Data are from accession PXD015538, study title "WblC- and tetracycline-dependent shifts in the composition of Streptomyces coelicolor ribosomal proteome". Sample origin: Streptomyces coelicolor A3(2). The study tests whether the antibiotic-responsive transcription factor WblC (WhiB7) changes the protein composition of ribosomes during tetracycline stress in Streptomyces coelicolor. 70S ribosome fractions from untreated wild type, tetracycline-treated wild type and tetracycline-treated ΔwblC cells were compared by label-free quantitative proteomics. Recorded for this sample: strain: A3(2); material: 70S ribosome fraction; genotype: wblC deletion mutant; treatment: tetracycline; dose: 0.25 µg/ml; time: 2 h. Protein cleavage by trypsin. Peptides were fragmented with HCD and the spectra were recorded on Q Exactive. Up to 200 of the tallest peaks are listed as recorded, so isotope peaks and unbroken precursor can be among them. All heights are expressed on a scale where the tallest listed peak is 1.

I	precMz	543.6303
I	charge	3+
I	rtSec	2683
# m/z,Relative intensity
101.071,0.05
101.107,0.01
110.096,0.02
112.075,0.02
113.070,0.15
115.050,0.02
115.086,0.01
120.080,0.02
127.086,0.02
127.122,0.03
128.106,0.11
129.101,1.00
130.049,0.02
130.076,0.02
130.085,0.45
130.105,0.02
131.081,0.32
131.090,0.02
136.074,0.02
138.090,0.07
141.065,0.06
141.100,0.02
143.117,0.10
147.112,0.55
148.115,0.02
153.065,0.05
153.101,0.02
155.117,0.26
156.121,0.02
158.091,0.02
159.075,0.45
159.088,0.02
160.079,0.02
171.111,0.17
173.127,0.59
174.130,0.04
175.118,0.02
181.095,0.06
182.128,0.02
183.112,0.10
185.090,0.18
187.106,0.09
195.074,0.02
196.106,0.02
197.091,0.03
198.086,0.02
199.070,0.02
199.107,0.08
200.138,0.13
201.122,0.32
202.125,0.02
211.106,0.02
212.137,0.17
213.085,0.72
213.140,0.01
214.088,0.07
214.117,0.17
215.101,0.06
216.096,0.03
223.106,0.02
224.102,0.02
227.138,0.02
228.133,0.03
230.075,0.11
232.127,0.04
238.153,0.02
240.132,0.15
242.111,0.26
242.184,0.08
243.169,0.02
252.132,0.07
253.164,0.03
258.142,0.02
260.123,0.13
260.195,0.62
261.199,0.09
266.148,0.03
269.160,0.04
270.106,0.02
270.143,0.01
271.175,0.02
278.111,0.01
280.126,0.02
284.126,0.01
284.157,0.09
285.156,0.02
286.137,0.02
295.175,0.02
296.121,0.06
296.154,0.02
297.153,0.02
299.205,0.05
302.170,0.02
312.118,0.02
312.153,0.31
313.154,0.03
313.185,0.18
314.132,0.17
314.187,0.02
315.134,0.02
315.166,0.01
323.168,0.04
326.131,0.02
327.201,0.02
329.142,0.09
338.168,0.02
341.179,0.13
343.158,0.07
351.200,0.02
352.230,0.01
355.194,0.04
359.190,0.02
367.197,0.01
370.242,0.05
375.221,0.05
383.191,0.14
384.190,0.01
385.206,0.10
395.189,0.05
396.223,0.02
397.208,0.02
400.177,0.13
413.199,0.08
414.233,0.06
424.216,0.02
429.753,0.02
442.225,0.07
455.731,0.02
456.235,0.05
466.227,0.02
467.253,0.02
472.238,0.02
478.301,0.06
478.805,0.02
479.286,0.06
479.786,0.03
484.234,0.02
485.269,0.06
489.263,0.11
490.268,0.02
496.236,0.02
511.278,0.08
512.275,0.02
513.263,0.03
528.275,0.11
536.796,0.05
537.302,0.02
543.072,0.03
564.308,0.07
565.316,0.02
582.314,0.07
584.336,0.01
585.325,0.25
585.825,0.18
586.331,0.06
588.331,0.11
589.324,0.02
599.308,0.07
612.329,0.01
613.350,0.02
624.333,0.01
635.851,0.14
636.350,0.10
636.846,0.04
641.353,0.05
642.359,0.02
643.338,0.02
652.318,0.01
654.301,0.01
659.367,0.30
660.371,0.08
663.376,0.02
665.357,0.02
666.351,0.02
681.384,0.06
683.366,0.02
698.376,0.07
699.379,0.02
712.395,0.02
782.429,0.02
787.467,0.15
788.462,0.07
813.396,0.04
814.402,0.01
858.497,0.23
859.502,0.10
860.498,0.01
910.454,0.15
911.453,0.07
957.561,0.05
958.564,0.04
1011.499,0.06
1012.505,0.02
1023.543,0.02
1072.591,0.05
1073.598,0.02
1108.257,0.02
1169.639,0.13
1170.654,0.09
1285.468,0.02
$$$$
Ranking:
#1 TGTVTPDVAKAVNDIK 99%
Chemical formula: C70H121N19O25; Theoretical neutral mass: 1627.8781 Da; Precursor error: -5.5 ppm; Intensity explained: 54%; Species: Streptomyces coelicolor; Residues the ladder does not order: T1-G2
Annotation:
129.101  y1-H2O+
260.195  y2+
147.112  y1+
159.075  b2+
130.085  y1-NH3+
131.081  a2+
312.153  internal PDV
659.367  y6+
242.111  b3-H2O+
585.325  y11++
858.497  y8+
585.825  y11++ 13C
314.132  internal TPD
240.132  internal GTV-H2O
787.467  y7+
383.191  internal PDVA
635.851  y12++
260.123  b3+
400.177  internal AVND
1169.639  y11+
341.179  b4-H2O+
489.263  y4+
588.331  y5+
859.502  y8+ 13C
636.350  y12++ 13C
284.157  internal TVT-H2O
261.199  y2+ 13C
329.142  internal VND
660.371  y6+ 13C
242.184  y2-H2O+
413.199  internal VTPD
442.225  b5-H2O+
343.158  internal NDI
296.121  internal TPD-H2O
414.233  internal DVAK
141.065  b2-H2O+
586.331  y11++ 13C2
479.286  y9++
1072.591  y10+
370.242  internal VAKA
957.561  y9+
299.205  internal VAK
375.221  y3+
641.353  y6-H2O+
536.796  y10++
958.564  y9+ 13C
232.127  a3+
636.846  y12++ 13C2
313.154  internal PDV 13C
479.786  y9++ 13C
1073.598  y10+ 13C
472.238  y4-NH3+
537.302  y10++ 13C
490.268  y4+ 13C
302.170  internal TVT
148.115  y1+ 13C
131.090  y1-NH3+ 13C
315.134  internal TPD 13C
160.079  b2+ 13C
642.359  y6-H2O+ 13C
359.190  b4+
429.753  y8++
258.142  internal GTV
243.169  y2-NH3+
271.175  internal AKA
286.137  internal DVA
1023.543  b11-H2O+
101.107  Imm-K
654.301  b7-H2O+
860.498  y8+ 13C2